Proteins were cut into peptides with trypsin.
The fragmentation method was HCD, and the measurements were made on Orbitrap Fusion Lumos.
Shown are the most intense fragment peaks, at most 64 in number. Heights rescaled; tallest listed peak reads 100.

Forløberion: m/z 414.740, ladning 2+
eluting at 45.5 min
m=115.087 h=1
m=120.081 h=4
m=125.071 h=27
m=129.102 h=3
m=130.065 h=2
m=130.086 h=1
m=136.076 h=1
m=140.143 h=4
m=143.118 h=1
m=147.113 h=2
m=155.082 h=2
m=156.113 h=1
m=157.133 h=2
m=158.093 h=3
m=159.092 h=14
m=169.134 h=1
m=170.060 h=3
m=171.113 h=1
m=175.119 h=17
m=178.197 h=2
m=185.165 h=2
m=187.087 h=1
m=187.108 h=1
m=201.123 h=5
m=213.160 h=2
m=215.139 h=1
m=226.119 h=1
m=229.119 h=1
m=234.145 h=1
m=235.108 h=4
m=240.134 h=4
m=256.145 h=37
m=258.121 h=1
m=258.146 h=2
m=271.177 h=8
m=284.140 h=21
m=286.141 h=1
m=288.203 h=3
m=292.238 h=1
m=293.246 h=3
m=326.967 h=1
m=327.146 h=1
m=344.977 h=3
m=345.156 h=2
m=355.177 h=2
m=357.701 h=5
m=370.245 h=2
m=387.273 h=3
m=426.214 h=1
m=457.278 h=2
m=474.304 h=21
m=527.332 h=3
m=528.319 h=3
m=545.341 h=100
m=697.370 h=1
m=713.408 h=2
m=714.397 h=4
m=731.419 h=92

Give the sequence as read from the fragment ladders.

The precursor, m/z 414.740 with charge state 2+, has neutral mass 827.465 Da.

Stepping through the y ions from the C-terminus, beginning from water plus a proton (19.018):
y1 175.119: +156.101 = R
y2 288.203: +113.084 = L/I
y3 387.273: +99.070 = V
y4 474.304: +87.031 = S
y5 545.341: +71.037 = A
y6 731.419: +186.078 = W
Difference between MH+ and the last y ion: 97.05 = P

Reading from the N-terminal end, the b series starts at a proton (1.007):
b2 284.140: +283.133 = maybe P + W; order not shown
b3 355.177: +71.037 = A

PWASVLR matches; calculated mass 827.465 Da. The steps do not tell L from I, so the letters chosen there are not shown by the ladders.

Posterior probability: 0.99
Ions assigned:
158.093  y1-NH3
159.092  Imm-W
175.119  y1
185.165  internal-VL-CO
187.108  internal-SV
213.160  internal-VL
240.134  internal-ASV-H2O
256.145  a2
258.146  internal-ASV
271.177  y2-NH3
284.140  b2
288.203  y2
327.146  internal-WAS-H2O
345.156  internal-WAS
355.177  b3
357.701  y6-NH3 2+
370.245  y3-NH3
387.273  y3
457.278  y4-NH3
474.304  y4
527.332  y5-H2O
528.319  y5-NH3
545.341  y5
713.408  y6-H2O
714.397  y6-NH3
731.419  y6